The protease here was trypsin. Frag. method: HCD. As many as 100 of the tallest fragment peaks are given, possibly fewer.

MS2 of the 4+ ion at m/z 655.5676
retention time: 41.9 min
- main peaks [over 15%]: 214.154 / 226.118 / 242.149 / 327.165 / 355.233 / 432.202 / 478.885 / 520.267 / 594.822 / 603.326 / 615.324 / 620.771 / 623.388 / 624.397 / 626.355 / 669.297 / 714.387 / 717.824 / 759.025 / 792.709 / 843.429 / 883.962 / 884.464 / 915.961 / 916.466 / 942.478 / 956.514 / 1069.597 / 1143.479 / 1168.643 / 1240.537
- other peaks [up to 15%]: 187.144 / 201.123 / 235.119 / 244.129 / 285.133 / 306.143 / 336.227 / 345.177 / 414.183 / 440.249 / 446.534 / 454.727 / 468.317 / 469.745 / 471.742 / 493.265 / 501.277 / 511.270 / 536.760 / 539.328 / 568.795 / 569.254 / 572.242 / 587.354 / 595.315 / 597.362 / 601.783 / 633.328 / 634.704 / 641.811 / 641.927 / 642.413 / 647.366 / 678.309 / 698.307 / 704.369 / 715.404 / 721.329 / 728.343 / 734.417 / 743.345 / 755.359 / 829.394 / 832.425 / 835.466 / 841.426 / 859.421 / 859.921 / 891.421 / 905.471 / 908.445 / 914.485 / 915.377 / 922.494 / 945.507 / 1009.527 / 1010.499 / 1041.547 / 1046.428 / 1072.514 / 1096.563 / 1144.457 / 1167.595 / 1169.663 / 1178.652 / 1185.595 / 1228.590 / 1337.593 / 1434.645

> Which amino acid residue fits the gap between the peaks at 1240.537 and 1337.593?
It works out to 97.056, which fits proline (P) (residue mass 97.053).

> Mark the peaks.
432.202 [y3 +PC(+57.02)R], 569.254 [y4 +H], 285.133 [y4^2], 755.359 [y6 +SV], 1046.428 [y8 +MC(+57.02)], 1143.479 [y9 +P], 572.242 [y9^2], 1240.537 [y10 +P], 620.771 [y10^2], 414.183 [y10^3], 1337.593 [y11 +P], 669.297 [y11^2], 446.534 [y11^3], 1434.645 [y12 +P], 717.824 [y12^2], 478.885 [y12^3], 891.421 [y15^2 +PHL], 721.329 [y18^3 +ENH], 759.025 [y19^3 +I], 792.709 [y20^3 +T], 244.129 [b2 +(+43.01)-TV], 345.177 [b3 +T], 1072.514 [b9], 536.760 [b9^2], 1185.595 [b10 +L], 226.118 [b2-H2O], 327.165 [b3-H2O], 440.249 [b4-H2O], 1167.595 [b10-H2O]

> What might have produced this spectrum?
(+43.01)-TVTIENHPHLPPPPMC(+57.02)SVHPC(+57.02)R (high, 99%)

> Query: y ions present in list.
y3, y4, y6, y8, y9, y10, y11, y12, y15, y18, y19 and y20.

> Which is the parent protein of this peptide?
Ubiquitin-like-conjugating enzyme ATG3 (ATG3, Q9NT62), residues 244 to 265.